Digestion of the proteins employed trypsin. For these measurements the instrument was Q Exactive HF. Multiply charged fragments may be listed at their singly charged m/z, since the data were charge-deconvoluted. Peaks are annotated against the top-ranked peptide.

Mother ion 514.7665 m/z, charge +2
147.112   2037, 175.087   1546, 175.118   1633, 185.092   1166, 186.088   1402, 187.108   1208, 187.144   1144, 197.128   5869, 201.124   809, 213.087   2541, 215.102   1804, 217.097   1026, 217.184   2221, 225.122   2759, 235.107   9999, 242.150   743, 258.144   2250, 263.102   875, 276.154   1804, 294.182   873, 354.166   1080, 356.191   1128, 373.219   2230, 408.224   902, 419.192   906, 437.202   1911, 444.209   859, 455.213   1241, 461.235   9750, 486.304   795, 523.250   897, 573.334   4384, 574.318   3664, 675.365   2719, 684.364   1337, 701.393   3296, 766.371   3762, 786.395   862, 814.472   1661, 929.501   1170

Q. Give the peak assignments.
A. y1 (147.11), y2 (276.15), y4 (461.24), y5 (574.32), y6 (675.37), b2 (225.12), b3 (354.17), b4 (455.21), y2-H2O (258.14), y4-NH3 (444.21), y7-H2O (786.40), b4-H2O (437.20), a2 (197.13), int(GQ) (186.09)

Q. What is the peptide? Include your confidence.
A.
1) (pyro)-QLETLGQEK, firm

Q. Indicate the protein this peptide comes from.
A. Keratin, type II cytoskeletal 8 (KRT8, P05787), residues 150 to 158.

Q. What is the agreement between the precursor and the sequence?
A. Theoretical m/z = 514.7666, thus error = -0.1 ppm.

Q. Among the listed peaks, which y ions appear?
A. y1, y2, y4, y5 and y6.

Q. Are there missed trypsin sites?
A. It has none.